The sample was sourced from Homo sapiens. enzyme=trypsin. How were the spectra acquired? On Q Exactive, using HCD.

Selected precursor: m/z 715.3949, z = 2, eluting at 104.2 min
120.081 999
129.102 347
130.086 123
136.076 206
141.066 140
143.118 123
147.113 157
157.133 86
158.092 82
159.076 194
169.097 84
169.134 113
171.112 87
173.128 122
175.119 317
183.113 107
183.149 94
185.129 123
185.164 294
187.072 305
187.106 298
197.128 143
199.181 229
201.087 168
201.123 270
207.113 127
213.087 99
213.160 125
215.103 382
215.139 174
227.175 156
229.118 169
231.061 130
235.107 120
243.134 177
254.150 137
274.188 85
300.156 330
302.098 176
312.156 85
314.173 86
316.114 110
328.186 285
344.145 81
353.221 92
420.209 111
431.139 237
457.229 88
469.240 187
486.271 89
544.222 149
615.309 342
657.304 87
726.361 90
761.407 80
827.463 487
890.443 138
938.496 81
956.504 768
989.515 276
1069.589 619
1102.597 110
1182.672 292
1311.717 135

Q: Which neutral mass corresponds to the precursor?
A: Computed: 1428.775 Da. Method: (m/z − 1.00728) × 2.

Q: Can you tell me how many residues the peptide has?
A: 13 residues in total.

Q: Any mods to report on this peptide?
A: Yes: deamidation on N1.

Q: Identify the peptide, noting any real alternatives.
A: {"N(deam)VLIVEDIIDTGK": "98%"}

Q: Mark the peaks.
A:
| m/z | ion |
|---|---|
| 129.102 | y1-H2O |
| 130.086 | y1-NH3 |
| 147.113 | y1 |
| 187.106 | a2 |
| 215.103 | b2 |
| 328.186 | b3 |
| 420.209 | y4 |
| 761.407 | y7 |
| 890.443 | y8 |
| 989.515 | y9 |
| 1102.597 | y10 |

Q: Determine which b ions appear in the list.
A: b2 and b3.